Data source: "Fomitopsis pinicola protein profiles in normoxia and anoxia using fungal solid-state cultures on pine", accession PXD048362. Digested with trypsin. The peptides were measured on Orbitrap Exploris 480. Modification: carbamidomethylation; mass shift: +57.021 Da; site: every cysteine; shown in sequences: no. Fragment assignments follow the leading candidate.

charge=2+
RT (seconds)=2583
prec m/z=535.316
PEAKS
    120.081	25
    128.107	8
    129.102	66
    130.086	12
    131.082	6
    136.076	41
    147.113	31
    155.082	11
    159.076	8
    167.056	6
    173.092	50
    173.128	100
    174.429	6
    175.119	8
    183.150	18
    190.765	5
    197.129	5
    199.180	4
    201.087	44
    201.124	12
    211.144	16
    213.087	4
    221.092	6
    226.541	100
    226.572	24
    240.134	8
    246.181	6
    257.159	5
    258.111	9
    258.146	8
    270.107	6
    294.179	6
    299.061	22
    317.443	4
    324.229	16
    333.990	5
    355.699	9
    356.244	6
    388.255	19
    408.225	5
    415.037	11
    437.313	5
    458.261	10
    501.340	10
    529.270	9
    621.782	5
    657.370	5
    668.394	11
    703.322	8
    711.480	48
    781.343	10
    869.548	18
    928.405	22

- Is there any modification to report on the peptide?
  No modification to report.

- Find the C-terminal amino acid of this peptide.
  K, that is, lysine.

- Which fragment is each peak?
  147.113  y1 +K
388.255  y3 +LQ
501.340  y4 +L
711.480  y6 +PL
356.244  y6++
869.548  y8 +GT
201.087  b2 +AE
258.111  b3 +G
129.102  y1-H2O
130.086  y1-NH3
257.159  y2-H2O
258.146  y2-NH3
173.092  a2
324.229  int PLL
437.313  int PLLL

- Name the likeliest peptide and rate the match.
  AEGTPLLLQK [0.99]